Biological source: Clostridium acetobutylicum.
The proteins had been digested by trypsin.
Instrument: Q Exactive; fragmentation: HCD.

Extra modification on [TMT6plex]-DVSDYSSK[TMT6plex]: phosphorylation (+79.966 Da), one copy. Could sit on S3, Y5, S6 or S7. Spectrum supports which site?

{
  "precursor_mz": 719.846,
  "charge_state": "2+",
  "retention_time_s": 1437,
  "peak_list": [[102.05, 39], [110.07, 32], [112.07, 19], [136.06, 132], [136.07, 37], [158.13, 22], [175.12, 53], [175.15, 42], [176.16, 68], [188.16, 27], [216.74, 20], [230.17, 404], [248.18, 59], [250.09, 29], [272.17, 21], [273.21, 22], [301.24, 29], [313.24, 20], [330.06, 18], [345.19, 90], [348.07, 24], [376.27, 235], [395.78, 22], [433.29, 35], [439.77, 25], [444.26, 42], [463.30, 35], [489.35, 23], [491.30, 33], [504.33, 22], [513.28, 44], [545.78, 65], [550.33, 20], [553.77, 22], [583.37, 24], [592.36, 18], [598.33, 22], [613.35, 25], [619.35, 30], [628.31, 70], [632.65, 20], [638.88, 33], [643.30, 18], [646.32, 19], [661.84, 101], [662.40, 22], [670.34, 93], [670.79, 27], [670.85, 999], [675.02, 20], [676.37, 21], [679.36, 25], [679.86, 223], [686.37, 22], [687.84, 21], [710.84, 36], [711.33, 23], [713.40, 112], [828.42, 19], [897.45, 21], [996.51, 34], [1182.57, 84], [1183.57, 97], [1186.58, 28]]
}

The peptide is [TMT6plex]-DVS[Phospho]DYSSK[TMT6plex], with the modification on S3. Agreement with y4 at 713.40 and y5 at 828.42 is found for S3 but not for Y5. y3 at 550.33, y4 at 713.40 and y5 at 828.42 can be matched with the modification on S3, but not with it on S6. Compatible with y2 at 463.30, y3 at 550.33 and y4 at 713.40: S3. Not compatible: S7.

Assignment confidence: high, 99%
Peak labels:
136.07	immonium Y
230.17	intact tag
345.19	b1
376.27	y1
444.26	b2
463.30	y2
513.28	b3-H3PO4
550.33	y3
628.31	b4-H3PO4
670.85	parent-H3PO4 2+
710.84	parent-H2O 2+
711.33	parent-NH3 2+
713.40	y4
828.42	y5
897.45	y6-H3PO4
996.51	y7-H3PO4